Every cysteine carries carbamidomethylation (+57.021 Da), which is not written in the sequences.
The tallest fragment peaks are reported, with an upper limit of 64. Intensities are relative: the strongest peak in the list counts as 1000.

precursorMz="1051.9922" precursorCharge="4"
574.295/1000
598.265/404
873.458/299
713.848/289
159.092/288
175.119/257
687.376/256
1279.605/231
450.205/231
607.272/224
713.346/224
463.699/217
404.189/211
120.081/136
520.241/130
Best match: CREQQSHLSSIVTPEEQEFVNNNAQDYQWIGLNDR
Certainty: 0.90
Molecular formula: C178H270N54O63S
Calculated monoisotopic mass: 4203.9304 Da
Mass error: +2.2 ppm
Matched intensity: 95%
Cleavages seen: 10 of 34
Annotation:
574.295/1000 (y5)
598.265/404 (b10-18^2)
873.458/299 (y7)
713.848/289 (b12^2 iso1)
159.092/288 (imm. W)
175.119/257 (y1)
687.376/256 (y6)
1279.605/231 (y10)
450.205/231 (unassigned)
607.272/224 (b10^2)
713.346/224 (b12^2)
463.699/217 (b7^2)
404.189/211 (y3)
120.081/136 (imm. F)
520.241/130 (b8^2)

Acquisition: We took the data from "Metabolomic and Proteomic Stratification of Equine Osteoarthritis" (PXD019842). The sample was obtained from Equus caballus. Experimental condition: material: synovial fluid; extract: ProteoMiner depleted. Enzyme used for proteolysis: trypsin. The spectra were recorded on Q Exactive.